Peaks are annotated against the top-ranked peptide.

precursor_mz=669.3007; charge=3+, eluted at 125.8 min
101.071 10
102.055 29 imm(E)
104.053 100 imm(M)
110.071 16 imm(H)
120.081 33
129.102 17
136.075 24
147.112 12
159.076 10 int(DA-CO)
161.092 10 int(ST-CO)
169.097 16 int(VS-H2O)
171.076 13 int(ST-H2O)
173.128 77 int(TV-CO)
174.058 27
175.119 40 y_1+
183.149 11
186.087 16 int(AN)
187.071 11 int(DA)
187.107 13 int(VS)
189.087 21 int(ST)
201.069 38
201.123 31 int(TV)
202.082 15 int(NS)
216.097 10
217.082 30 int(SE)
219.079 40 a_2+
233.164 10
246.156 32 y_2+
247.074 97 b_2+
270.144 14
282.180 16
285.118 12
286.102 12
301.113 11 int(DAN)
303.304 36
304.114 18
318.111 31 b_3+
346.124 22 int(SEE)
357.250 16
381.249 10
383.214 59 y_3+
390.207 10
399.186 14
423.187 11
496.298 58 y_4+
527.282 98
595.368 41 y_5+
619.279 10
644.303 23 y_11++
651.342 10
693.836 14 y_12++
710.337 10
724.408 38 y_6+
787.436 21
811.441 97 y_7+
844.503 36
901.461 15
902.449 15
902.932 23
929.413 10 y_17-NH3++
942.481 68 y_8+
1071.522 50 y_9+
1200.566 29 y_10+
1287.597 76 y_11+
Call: MDANSTVSEEMSEVIHAR
Reliability: near certain, 99%
Modifications: none
Precursor mass error: -3.9 ppm
Explained intensity: 68%
Taxon: Mus musculus
Precursor neutral mass: 2004.880 Da
Residues the ladder does not order: M1-D2, N4-T6

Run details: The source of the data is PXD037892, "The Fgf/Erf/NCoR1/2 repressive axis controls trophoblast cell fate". Species sampled: Mus musculus. Conditions of this sample: strain: TSGFP trophoblast stem cell line; material: trophoblast stem cells; genotype: Tbl1x-3xFlag overexpression; treatment: PD0325901; dose: 3 µM; extract: anti-FLAG co-immunoprecipitation of nuclear extract, on-bead digest; method: Q Exactive HF. Enzymatic digestion was performed using trypsin. Acquired with HCD fragmentation.